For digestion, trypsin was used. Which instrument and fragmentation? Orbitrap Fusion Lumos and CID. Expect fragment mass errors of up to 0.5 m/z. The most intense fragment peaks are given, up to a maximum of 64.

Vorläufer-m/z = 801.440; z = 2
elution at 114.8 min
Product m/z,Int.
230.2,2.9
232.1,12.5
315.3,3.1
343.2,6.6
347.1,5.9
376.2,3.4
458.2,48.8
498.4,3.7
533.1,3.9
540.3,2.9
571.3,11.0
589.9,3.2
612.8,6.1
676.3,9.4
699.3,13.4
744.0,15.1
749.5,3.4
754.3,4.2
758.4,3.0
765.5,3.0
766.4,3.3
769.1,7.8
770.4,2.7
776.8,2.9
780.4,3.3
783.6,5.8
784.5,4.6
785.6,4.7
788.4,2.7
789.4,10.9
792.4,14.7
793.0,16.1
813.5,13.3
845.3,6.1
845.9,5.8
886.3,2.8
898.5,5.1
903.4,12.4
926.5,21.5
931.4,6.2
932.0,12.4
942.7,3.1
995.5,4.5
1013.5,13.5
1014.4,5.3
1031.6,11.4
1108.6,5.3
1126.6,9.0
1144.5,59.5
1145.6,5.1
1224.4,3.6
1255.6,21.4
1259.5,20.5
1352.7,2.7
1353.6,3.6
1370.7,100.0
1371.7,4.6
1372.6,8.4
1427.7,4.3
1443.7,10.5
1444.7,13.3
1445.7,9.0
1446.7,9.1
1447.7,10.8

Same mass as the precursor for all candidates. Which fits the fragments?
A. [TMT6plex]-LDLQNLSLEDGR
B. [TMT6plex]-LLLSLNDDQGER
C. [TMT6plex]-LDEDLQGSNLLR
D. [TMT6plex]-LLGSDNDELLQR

Selected: A, [TMT6plex]-LDLQNLSLEDGR.

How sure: confident, 99%
Peak labels:
1370.7  b10
1144.5  y10
458.2  b2
926.5  b6
1255.6  b9
1259.5  y11
792.4  p-H2O^2+
1013.5  b7
699.3  b4
813.5  b5
232.1  y2
903.4  y8
1031.6  y9
571.3  b3
789.4  y7
676.3  y6
1126.6  b8
343.2  b1
347.1  y3
1108.6  b8-H2O
1145.6  y10 13C
898.5  a6
1371.7  b10 13C
995.5  b7-H2O
1427.7  b11
1353.6  b10-NH3
315.3  a1
886.3  y8-NH3
1352.7  b10-H2O